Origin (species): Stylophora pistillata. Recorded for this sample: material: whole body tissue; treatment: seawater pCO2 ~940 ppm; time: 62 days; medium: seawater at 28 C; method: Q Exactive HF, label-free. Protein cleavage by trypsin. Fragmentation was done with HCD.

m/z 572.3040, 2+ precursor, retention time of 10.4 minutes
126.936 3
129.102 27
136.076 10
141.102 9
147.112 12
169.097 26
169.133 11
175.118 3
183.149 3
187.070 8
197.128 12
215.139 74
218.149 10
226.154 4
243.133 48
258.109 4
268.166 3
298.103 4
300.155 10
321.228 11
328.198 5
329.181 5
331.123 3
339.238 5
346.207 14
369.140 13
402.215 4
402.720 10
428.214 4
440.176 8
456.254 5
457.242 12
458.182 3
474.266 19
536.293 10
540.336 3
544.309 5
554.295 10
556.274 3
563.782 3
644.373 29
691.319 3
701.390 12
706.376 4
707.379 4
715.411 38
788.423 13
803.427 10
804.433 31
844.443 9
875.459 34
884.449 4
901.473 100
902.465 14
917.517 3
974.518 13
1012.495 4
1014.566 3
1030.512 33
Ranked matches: {"IEGEAAVQQAK": 0.99}
Modifications: none | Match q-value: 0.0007 | Species: Stylophora pistillata | Stretches of unproven order: A6-V7
Peaks accounted for:
126.936 3 unassigned
129.102 27 y1-H2O+
136.076 10 unassigned
141.102 9 unassigned
147.112 12 y1+
169.097 26 unassigned
169.133 11 unassigned
175.118 3 unassigned
183.149 3 unassigned
187.070 8 int. EG
197.128 12 unassigned
215.139 74 a2+
218.149 10 y2+
226.154 4 unassigned
243.133 48 b2+
258.109 4 int. GEA
268.166 3 unassigned
298.103 4 unassigned
300.155 10 b3+
321.228 11 unassigned
328.198 5 y3-H2O+
329.181 5 y3-NH3+
331.123 3 unassigned
339.238 5 unassigned
346.207 14 y3+
369.140 13 unassigned
402.215 4 unassigned
402.720 10 unassigned
428.214 4 unassigned
440.176 8 unassigned
456.254 5 y4-H2O+
457.242 12 y4-NH3+
458.182 3 unassigned
474.266 19 y4+
536.293 10 unassigned
540.336 3 unassigned
544.309 5 unassigned
554.295 10 unassigned
556.274 3 unassigned
563.782 3 unassigned
644.373 29 y6+
691.319 3 unassigned
701.390 12 unassigned
706.376 4 unassigned
707.379 4 unassigned
715.411 38 y7+
788.423 13 unassigned
803.427 10 unassigned
804.433 31 unassigned
844.443 9 y8+
875.459 34 unassigned
884.449 4 y9-NH3+
901.473 100 y9+
902.465 14 unassigned
917.517 3 unassigned
974.518 13 unassigned
1012.495 4 y10-H2O+
1014.566 3 unassigned
1030.512 33 y10+